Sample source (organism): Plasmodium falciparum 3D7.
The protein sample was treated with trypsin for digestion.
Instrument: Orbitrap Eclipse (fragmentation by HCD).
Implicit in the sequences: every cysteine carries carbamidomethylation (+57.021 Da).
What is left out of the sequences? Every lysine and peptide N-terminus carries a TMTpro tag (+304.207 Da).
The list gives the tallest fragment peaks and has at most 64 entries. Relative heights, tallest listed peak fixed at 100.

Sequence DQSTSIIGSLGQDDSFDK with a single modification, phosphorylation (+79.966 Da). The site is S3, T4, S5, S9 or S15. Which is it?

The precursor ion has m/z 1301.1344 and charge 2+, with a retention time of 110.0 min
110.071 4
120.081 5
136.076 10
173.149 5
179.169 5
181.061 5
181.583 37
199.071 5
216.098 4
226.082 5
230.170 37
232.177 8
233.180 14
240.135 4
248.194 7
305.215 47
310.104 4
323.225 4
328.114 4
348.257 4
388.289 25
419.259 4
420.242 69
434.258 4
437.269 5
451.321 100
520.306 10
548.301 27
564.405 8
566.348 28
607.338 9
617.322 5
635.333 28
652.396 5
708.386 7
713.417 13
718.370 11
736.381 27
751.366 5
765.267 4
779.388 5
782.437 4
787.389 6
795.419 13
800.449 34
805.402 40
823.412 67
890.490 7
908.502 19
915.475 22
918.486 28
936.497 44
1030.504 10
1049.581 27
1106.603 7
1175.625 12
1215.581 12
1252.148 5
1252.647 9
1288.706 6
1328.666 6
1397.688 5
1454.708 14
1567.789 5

The modification resides on S9; written in full, DQSTSIIGS(+79.97)LGQDDSFDK. For b(5) at 823.412, b(6) at 936.497 and b(7) at 1049.581, S9 gives a match and placement on S5 gives none. Judged by b(5) at 823.412, b(6) at 936.497 and b(7) at 1049.581, the fit is to S9 and not to T4. The ions b(3) at 635.333, b(5) at 823.412 and b(6) at 936.497 fit S9 and not S3.

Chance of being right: 99%
Assigned peaks: y(1) = 451.32, b(1) = 420.24, b(5) = 823.41, tag ion = 305.22, b(6) = 936.50, b(5)-18 = 805.40, y(4) = 800.45, b(3) = 635.33, y(2) = 566.35, b(6)-18 = 918.49, b(2) = 548.30, b(7) = 1049.58, b(4) = 736.38, y(5) = 915.48, a(6) = 908.50, y(11)-98 = 1454.71, y(3) = 713.42, a(5) = 795.42, b(9)-98 = 1175.63, y(8) = 1215.58, b(4)-18 = 718.37, a(2) = 520.31, y(6) = 1030.50, p-98(2+) 13C = 1252.65, a(3) = 607.34, b(8) = 1106.60, a(4) = 708.39, b(10)-98 = 1288.71, y(9) = 1328.67, p-98(2+) = 1252.15, y(10)-98 = 1397.69, b(3)-18 = 617.32, y(12)-98 = 1567.79, immonium F = 120.08, int. QS = 216.10, y(4)-18 = 782.44